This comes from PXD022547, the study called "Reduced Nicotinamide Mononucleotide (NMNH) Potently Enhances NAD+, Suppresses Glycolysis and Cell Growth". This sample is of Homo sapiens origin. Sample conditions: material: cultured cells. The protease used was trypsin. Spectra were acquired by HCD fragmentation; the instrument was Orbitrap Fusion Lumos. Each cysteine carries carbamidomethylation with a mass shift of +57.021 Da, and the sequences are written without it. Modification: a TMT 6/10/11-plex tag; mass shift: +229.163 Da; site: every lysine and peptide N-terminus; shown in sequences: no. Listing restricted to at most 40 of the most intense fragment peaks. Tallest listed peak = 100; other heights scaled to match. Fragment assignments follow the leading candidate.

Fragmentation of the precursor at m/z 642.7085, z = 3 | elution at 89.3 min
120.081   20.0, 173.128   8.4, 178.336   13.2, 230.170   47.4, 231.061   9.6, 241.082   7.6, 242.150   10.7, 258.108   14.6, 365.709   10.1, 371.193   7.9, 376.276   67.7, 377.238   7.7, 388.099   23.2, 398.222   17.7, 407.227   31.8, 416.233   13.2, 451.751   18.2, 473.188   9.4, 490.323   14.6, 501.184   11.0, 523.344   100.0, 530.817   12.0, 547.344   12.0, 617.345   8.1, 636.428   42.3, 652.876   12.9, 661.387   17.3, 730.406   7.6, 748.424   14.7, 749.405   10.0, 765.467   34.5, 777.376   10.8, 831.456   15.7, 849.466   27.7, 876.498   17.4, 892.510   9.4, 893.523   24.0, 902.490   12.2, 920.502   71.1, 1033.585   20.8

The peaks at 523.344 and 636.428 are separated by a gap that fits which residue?
Here the gap is 113.084, a match for leucine or isoleucine (L/I) with its residue mass of 113.084.

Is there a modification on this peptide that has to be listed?
No, there is none to report.

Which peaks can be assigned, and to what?
Imm-F	120.081
cleaved tag	230.170
internal IQ	242.150
internal QE	258.108
internal IQE	371.193
y(1)	376.276
b(1)	377.238
b(2)	490.323
y(2)	523.344
y(7)-NH3++	530.817
b(3)	547.344
y(3)	636.428
b(4)	661.387
b(5)-H2O	730.406
b(5)	748.424
y(4)	765.467
b(6)-H2O	831.456
b(6)	849.466
y(5)-NH3	876.498
a(7)	892.510
y(5)	893.523
b(7)-H2O	902.490
b(7)	920.502
b(8)	1033.585

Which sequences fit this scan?
FIGNSTAIQELFK (0.99)

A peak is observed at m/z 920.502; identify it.
m/z 920.502 is identified as b(7), representing the first 7 residues (FIGNSTA), charge 1+.

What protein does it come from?
Tubulin beta-3 chain (TUBB3, Q13509), residues 367 to 379; number of other genes with the same peptide: 6.

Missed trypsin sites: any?
No missed sites.